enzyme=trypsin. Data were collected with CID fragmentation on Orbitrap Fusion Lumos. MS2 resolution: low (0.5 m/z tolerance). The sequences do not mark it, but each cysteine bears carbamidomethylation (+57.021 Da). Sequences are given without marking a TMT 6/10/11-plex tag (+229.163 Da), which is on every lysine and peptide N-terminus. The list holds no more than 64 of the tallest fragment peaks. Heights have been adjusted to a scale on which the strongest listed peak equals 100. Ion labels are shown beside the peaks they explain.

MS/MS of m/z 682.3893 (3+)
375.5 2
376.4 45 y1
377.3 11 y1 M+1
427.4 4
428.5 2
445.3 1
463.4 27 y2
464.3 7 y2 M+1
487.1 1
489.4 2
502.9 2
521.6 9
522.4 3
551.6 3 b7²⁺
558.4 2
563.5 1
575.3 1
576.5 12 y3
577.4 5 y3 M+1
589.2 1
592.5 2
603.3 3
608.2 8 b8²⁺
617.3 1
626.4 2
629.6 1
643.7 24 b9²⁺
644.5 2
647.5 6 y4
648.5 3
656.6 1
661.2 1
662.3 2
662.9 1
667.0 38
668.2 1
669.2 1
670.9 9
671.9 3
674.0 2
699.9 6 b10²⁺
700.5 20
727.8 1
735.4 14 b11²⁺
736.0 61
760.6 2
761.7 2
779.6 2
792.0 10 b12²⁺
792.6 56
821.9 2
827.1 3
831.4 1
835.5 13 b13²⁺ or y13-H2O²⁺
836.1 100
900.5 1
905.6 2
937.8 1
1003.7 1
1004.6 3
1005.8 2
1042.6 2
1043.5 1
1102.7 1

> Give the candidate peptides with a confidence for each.
QEQEDLELAIALSK, very strong

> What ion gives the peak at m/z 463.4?
For m/z 463.4, the assignment is y2: the last 2 residues (SK), charge 1+.